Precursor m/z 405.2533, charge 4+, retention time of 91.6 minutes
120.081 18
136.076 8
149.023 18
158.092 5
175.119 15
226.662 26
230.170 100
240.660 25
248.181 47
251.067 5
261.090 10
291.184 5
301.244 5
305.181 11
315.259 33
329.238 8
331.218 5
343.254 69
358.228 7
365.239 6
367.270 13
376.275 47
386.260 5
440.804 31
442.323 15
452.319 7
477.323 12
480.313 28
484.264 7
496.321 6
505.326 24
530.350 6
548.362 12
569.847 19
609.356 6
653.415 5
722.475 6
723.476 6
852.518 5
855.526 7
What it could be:
* (tmt)-IHEEFK(tmt)K(tmt) [99%]
Modified residues: a TMT 6/10/11-plex tag on the N-terminus, a TMT 6/10/11-plex tag on K6 and a TMT 6/10/11-plex tag on K7
Calculated mass: 1616.9859 Da
Mass error: -1.1 ppm
Protein match: MARVEL domain-containing protein 2 (MARVELD2, Q8N4S9)
Taxon: Homo sapiens
Neutral mass: 1616.984 Da
Order taken from the database: none
Fragment annotation: y1 at 376.275, y2++ at 367.270, y3++ at 440.804, y4++ at 505.326, y5++ at 569.847, b1 at 343.254, b2 at 480.313, b2++ at 240.660, b3 at 609.356, b3++ at 305.181, y4-H2O++ at 496.321, a1 at 315.259, a2 at 452.319, immonium F at 120.081, whole tag at 230.170

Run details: The biological source of the sample is Homo sapiens. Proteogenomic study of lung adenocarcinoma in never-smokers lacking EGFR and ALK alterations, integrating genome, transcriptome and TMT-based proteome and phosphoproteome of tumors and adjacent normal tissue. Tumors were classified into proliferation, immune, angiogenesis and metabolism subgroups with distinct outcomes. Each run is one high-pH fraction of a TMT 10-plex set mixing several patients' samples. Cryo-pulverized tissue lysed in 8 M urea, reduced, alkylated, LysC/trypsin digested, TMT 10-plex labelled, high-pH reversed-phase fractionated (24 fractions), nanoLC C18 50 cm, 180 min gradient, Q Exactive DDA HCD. Conditions of this sample: material: lung tissue; clinical group: never-smoker lung adenocarcinoma without EGFR or ALK alteration; extract: tryptic peptides, high-pH reversed-phase fraction, global proteome; fraction: 5. Protease: trypsin. Note that the data were acquired on Q Exactive with HCD fragmentation.